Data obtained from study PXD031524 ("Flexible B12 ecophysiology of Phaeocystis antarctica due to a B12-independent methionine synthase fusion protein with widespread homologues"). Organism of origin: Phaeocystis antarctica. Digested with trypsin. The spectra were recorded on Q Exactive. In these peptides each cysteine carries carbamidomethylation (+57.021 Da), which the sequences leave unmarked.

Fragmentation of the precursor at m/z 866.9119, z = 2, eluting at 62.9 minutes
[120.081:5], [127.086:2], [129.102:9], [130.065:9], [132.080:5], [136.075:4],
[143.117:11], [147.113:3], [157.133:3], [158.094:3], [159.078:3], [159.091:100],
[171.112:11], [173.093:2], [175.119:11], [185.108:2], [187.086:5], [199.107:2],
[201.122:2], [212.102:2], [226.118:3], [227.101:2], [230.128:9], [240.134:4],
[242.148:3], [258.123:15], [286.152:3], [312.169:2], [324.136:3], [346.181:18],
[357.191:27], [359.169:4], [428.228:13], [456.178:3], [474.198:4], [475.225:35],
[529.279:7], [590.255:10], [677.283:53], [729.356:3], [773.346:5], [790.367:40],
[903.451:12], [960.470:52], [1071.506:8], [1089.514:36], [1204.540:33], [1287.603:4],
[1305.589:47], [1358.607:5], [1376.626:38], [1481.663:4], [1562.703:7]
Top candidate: AVWATDEGLISDEGNR
Reliability: very high
Formula: C73H113N21O28
Calculated monoisotopic mass: 1731.8064 Da
Error: +1.6 ppm
Explained intensity: 88%
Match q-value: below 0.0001
Protein match: ER membrane protein complex subunit 1 (PANT1444_LOCUS17877, A0A7S0HXN2)
Position in protein: 46-61
Neutral mass: 1731.809 Da
Ions assigned:
* 175.119 = y1
* 346.181 = y3
* 475.225 = y4
* 590.255 = y5
* 677.283 = y6
* 790.367 = y7
* 903.451 = y8
* 960.470 = y9
* 1089.514 = y10
* 1204.540 = y11
* 1305.589 = y12
* 1376.626 = y13
* 1562.703 = y14
* 171.112 = b2
* 357.191 = b3
* 428.228 = b4
* 529.279 = b5
* 773.346 = b7
* 158.094 = y1-NH3
* 1071.506 = y10-H2O
* 1358.607 = y13-H2O
* 143.117 = a2
* 173.093 = internal-AT
* 201.122 = internal-IS
* 230.128 = internal-WA-CO
* 258.123 = internal-WA
* 286.152 = internal-VW
* 359.169 = internal-WAT
* 474.198 = internal-WATD
* 159.091 = immonium W